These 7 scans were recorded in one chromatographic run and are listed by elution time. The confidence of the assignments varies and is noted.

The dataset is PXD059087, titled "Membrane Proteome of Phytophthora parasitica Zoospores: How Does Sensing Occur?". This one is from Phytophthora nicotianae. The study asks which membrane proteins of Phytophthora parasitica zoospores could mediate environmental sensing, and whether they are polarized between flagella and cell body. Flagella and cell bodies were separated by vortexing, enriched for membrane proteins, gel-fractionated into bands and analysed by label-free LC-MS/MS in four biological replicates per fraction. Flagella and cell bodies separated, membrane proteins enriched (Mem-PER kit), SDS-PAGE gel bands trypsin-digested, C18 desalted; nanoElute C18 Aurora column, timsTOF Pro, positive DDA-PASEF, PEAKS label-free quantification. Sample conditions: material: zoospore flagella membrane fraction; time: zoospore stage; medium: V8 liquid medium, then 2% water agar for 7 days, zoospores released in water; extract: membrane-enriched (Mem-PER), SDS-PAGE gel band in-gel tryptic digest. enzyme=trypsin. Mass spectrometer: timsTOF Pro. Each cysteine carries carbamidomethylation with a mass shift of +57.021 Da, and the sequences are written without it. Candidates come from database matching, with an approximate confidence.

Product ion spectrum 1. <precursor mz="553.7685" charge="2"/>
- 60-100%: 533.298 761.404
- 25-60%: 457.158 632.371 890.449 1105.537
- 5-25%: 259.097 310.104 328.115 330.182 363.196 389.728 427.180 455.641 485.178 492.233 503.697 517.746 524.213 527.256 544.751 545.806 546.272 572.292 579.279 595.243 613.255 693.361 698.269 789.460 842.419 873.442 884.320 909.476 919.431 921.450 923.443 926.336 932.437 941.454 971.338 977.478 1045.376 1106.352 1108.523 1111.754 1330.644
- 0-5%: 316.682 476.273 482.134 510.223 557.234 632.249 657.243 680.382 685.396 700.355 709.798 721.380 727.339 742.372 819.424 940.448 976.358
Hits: {"ESEEVGLTDK": "98%"}
Explained intensity: 50%
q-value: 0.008
Assignments: y4 = 476.273, y5 = 533.298, y6 = 632.371, y6²⁺ = 316.682, y7 = 761.404, y8 = 890.449, y9 = 977.478, b3-H2O = 328.115, b4-H2O = 457.158, b6-H2O = 613.255, prec-H2O²⁺ = 544.751

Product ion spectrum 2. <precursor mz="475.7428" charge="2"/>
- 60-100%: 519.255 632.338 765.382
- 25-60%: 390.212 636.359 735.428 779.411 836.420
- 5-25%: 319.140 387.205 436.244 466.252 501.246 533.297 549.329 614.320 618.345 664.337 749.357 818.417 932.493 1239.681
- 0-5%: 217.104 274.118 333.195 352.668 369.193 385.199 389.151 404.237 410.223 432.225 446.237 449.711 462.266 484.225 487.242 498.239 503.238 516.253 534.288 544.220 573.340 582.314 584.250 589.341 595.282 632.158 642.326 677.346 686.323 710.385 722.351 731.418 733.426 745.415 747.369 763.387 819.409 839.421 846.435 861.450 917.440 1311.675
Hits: {"GNFIEGGTR": "75%"}
Assignments: y4 = 390.212, y5 = 519.255, y6 = 632.338, y7 = 779.411, b3 = 319.140, b4 = 432.225, y5-H2O = 501.246, y6-H2O = 614.320
Likely also present: DTVSLTTSK, charge 2, m/z 476.25; its peaks: y4 = 436.244, y5 = 549.329, y6 = 636.359, y7 = 735.428

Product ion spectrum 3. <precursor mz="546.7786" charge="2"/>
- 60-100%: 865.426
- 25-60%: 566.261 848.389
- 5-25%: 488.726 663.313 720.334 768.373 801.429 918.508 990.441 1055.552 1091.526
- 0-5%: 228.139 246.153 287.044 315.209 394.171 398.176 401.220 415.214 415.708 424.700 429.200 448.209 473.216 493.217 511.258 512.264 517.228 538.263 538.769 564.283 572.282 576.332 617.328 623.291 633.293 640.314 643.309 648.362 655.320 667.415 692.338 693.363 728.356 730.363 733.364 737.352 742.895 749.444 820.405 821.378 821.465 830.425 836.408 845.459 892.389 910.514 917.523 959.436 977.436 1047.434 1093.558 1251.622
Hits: {"LNPQQAFM(ox)K": "40%"}
Assignments: y5 = 640.314, y6 = 768.373, y7 = 865.426, y5-NH3 = 623.291, y7-CH4SO = 801.429, y7-NH3 = 848.389, y7-NH3²⁺ = 424.700, b5-NH3 = 564.283, prec-NH3²⁺ = 538.263, internal PQQAF = 572.282
Likely also present: HVDVDPGQQV, charge 2, m/z 547.27; its peaks: b5 = 566.261, y6 = 643.309, b6 = 663.313, b7 = 720.334

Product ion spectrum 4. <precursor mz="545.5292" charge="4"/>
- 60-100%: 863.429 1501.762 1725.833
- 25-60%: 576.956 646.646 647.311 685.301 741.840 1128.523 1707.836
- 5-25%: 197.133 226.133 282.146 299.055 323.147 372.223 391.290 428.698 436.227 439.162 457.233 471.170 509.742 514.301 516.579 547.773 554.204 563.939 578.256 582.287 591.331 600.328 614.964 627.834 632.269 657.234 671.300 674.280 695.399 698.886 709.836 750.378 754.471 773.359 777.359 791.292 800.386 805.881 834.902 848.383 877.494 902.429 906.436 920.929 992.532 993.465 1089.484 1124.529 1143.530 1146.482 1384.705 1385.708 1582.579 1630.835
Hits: {"QIPDPEDKKPEEWDDIPK": "45%"}
Assignments: y7 = 902.429, y9 = 1128.523, y11 = 1384.705, y12²⁺ = 750.378, y14 = 1725.833, y14²⁺ = 863.429, y15²⁺ = 920.929, y16³⁺ = 646.646, y13-H2O²⁺ = 805.881, y14-H2O = 1707.836, b4-H2O = 436.227, b8-NH3 = 906.436, internal DKK = 372.223, y11 13C = 1385.708

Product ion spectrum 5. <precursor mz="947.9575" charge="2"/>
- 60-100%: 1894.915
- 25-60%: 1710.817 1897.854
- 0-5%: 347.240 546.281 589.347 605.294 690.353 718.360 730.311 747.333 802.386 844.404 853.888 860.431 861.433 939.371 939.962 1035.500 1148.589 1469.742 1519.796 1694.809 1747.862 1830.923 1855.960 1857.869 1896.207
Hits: {"LGDM(ox)SLNISTELDTQNK": "90%"}
Explained intensity: 54%
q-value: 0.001
Assignments: y5 = 605.294, y6 = 718.360, y9 = 1035.500, y10 = 1148.589, b7 = 747.333, b8 = 860.431, y15-H2O²⁺ = 853.888, b7-NH3 = 730.311, prec = 1894.915

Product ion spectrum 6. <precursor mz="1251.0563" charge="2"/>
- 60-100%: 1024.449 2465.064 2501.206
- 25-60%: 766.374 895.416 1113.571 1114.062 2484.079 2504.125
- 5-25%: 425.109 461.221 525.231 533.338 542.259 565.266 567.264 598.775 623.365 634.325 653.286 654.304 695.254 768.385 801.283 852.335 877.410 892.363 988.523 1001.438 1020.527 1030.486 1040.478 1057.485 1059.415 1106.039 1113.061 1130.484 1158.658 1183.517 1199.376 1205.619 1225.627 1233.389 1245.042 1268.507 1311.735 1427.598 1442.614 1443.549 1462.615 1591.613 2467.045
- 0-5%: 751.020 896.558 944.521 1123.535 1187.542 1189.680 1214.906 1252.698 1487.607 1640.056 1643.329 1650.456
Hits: unassigned

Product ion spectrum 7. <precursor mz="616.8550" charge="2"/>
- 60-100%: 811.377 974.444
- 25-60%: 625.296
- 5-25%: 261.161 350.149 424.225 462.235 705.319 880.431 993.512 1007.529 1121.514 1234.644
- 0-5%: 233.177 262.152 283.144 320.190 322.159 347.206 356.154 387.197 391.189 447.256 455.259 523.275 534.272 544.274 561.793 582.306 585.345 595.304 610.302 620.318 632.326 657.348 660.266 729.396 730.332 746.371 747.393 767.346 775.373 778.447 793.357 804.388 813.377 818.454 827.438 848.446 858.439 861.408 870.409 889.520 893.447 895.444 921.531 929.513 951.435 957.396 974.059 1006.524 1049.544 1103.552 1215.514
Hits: no peptide assigned